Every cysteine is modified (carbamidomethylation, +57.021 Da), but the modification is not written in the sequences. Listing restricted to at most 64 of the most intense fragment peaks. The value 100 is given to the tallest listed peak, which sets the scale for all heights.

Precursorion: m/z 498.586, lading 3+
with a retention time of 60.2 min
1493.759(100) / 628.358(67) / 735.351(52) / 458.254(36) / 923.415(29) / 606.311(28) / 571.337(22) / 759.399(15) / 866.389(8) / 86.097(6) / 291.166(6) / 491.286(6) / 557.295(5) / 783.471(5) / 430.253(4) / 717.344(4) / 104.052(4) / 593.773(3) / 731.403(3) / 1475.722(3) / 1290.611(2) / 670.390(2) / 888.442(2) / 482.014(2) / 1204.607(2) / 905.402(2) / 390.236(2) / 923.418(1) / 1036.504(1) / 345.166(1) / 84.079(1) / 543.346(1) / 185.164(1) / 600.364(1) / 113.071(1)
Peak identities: {"immonium K-NH3": 84.079, "immonium L/I": 86.097, "immonium M": 104.052, "y3": 291.166, "b3": 345.166, "y4": 390.236, "b4": 458.254, "y5": 491.286, "a5": 543.346, "b5": 571.337, "a6": 600.364, "y6": 606.311, "b6": 628.358, "y7-H2O": 717.344, "a7": 731.403, "y7": 735.351, "b7": 759.399, "y8": 866.389, "b8": 888.442, "y9-H2O": 905.402, "y9": 923.415, "y10": 1036.504, "b12": 1290.611}
Sequence: RGMILGMEDTVSGK
Reliability: high
Elemental formula: C61H108N18O21S2; Monoisotopic mass: 1492.7378 Da; Matched intensity: 70%; Cleavages seen: 10 of 13; Protein match: Elongation factor G (fusA, C3K2X9); Location: 637-650; Species: Pseudomonas fluorescens; Precursor neutral mass: 1492.736 Da; Residues whose order the peaks leave open: R1-M3, G13-K14

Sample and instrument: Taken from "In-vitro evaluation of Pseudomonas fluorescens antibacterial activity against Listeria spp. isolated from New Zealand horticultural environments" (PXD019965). Sample organism: Pseudomonas fluorescens. Experimental condition: material: cells; medium: BHI broth; time: 24 h growth; extract: whole-cell lysate, tryptic digest. The protease here was trypsin. The peptides were measured on TripleTOF 6600.